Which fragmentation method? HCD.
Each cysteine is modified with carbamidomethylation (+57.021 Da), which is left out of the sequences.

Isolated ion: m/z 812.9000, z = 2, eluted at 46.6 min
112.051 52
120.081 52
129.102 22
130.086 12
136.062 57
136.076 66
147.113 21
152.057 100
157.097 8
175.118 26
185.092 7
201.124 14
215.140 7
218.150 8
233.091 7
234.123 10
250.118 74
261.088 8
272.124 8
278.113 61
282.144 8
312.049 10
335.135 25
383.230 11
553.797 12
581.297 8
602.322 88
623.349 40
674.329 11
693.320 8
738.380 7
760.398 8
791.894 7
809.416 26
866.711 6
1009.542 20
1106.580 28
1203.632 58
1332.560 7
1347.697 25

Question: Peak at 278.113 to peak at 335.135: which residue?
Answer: For a gap of 57.022, the match is glycine (G), with residue mass 57.021.

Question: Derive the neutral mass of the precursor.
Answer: (m/z − 1.00728) × 2 = 1623.785 Da.

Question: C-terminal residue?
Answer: R = arginine.

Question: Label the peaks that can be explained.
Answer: 602.32 y11²⁺ | 250.12 a2 | 136.08 Y immonium | 278.11 b2 | 1203.63 y11 | 120.08 F immonium | 623.35 y5 | 1106.58 y10 | 809.42 y7 | 175.12 y1 | 335.14 b3 | 1347.70 y13 | 1009.54 y9 | 201.12 internal-SI | 553.80 y10²⁺ | 157.10 internal-SP-CO | 261.09 b2-NH3 | 282.14 internal-SPP | 738.38 y6 | 185.09 internal-SP | 215.14 internal-TL

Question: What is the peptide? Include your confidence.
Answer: NYGSPPSIADTLFSR (very high)

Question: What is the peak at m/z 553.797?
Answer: At m/z 553.797 the ion is y10²⁺, which denotes the last 10 residues (PSIADTLFSR), charge 2+.

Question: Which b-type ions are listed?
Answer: b2 and b3.

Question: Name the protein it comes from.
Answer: PH-interacting protein (PHIP, Q8WWQ0), residues 139 to 153.

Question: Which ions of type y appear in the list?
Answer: y1, y5, y6, y7, y9, y10, y11 and y13.